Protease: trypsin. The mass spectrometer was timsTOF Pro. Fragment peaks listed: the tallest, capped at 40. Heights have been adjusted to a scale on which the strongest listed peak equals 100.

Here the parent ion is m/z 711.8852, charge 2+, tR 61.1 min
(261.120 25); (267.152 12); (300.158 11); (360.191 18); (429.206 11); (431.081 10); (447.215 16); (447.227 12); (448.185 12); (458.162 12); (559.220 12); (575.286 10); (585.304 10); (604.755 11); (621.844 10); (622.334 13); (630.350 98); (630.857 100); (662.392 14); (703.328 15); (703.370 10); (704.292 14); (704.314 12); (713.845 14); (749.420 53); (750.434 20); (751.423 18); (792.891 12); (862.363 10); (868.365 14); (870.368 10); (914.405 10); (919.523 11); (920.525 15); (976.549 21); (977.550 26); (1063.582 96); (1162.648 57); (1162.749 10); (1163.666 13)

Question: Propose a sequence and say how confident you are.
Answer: YPVSGGLSNLLFR (prob. 0.99)

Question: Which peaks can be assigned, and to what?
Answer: 261.120 -> b2, 360.191 -> b3, 429.206 -> b4-H2O, 447.227 -> b4, 621.844 -> y12-NH3++, 630.350 -> y12++, 630.857 -> y12++ isotope, 662.392 -> y5, 703.370 -> precursor-NH3++, 749.420 -> y6, 919.523 -> y8, 976.549 -> y9, 1063.582 -> y10, 1162.648 -> y11

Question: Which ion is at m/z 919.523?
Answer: mz=919.523; ion=y8; description=the last 8 residues (GLSNLLFR), charge 1+

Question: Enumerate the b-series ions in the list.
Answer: b2, b3 and b4.

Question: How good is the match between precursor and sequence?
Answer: That is an error of -7.6 ppm, since the calculated m/z is 711.8906.